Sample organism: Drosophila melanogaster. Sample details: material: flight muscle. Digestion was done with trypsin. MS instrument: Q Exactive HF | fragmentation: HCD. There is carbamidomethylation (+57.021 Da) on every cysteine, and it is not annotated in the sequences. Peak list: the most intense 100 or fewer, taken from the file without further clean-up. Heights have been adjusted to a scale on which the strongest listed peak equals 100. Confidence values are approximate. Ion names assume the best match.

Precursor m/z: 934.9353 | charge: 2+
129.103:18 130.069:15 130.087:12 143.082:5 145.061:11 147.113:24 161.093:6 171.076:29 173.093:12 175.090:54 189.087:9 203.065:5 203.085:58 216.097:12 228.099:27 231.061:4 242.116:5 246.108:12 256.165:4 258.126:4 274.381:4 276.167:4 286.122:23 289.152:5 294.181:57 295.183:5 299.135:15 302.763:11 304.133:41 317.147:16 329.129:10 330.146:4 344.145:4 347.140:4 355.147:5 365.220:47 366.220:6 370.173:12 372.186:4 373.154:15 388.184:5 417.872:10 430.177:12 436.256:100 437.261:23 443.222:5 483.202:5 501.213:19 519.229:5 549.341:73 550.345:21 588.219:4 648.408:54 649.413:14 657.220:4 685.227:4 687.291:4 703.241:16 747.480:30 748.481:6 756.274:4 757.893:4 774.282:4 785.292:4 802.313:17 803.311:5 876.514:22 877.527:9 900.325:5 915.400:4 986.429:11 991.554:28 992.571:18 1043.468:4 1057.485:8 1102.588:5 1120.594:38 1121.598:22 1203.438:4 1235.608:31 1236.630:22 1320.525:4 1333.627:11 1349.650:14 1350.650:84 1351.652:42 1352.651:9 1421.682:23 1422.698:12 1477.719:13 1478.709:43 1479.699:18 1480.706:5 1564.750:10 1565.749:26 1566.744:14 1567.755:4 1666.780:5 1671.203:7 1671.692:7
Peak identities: 147.113 is y1+ +K; 294.181 is y2+ +F; 365.220 is y3+ +A; 436.256 is y4+ +A; 549.341 is y5+ +I; 648.408 is y6+ +V; 747.480 is y7+ +V; 876.514 is y8+ +E; 991.554 is y9+ +D; 1120.594 is y10+ +E; 1235.608 is y11+ +D; 1350.650 is y12+ +N(deam); 1421.682 is y13+ +A; 1478.709 is y14+ +G; 1565.749 is y15+ +S; 1666.780 is y16+ +T; 203.085 is b2+ +MA; 304.133 is b3+ +T; 519.229 is b6+ +SGA; 1320.525 is b13+; 129.103 is y1-H2O+; 130.087 is y1-NH3+; 1102.588 is y10-H2O+; 1333.627 is y12-NH3+; 286.122 is b3-H2O+; 373.154 is b4-H2O+; 430.177 is b5-H2O+; 501.213 is b6-H2O+; 1203.438 is b12-H2O+; 175.090 is a2+; 143.082 is int. AA; 145.061 is int. SG; 161.093 is int. TS-CO; 171.076 is int. TS-H2O; 173.093 is int. AT; 189.087 is int. TS; 203.065 is int. N(deam)D-CO; 216.097 is int. SGA; 228.099 is int. TSG-H2O; 231.061 is int. N(deam)D; 246.108 is int. TSG; 256.165 is int. IAA; 317.147 is int. ATSG; 344.145 is int. DEV; 295.183 is y2+ 13C; 366.220 is y3+ 13C; 437.261 is y4+ 13C; 550.345 is y5+ 13C; 649.413 is y6+ 13C; 748.481 is y7+ 13C; 1121.598 is y10+ 13C; 1351.652 is y12+ 13C; 1352.651 is y12+ 13C2; 1566.744 is y15+ 13C; 1567.755 is y15+ 13C2
Putative peptide: MATSGAN(deam)DEDEVVIAAFK (confidence 99%)
Chemical formula: C79H125N19O31S
Calculated monoisotopic mass: 1867.8510 Da
Mass error: +2.7 ppm
Backbone bonds with an ion: 16 of 17
Observed mass: 1867.856 Da
Order not fixed by the main ion series: M1-A2